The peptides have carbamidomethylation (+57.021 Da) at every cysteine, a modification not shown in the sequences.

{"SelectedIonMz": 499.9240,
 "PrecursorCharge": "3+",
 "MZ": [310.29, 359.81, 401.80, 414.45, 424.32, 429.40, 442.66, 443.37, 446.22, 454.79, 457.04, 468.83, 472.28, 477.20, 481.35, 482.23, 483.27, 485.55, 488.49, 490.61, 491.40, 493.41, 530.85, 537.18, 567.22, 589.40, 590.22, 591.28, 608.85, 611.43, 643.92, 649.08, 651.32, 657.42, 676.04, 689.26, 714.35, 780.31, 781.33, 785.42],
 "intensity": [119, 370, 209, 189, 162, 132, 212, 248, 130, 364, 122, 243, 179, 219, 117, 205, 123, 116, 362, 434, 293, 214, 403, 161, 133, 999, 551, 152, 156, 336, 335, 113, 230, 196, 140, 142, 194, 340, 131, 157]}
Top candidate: LAEYIQENYNIK
Confidence in the match: 99%
Mods: none
Chemical formula: C68H104N16O22
Mass error: -0.6 ppm
Explained intensity: 26%
Cleavages seen: 6 of 11
Measured neutral mass: 1496.750 Da
Ions assigned:
b6²⁺: 359.81
b7²⁺: 424.32
y7²⁺: 454.79
b8-H2O²⁺: 472.28
b4: 477.20
b8²⁺: 481.35
y4: 537.18
y5: 651.32
y10²⁺: 657.42
y6: 780.31
y6 iso1: 781.33

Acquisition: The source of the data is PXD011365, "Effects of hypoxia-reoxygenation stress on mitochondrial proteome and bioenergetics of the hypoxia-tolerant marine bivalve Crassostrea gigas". The sample is from Magallana gigas. Sample details: material: gill mitochondria; extract: phosphoprotein-enriched mitochondrial proteins. Digested with trypsin. Fragment tolerance: 0.5 m/z.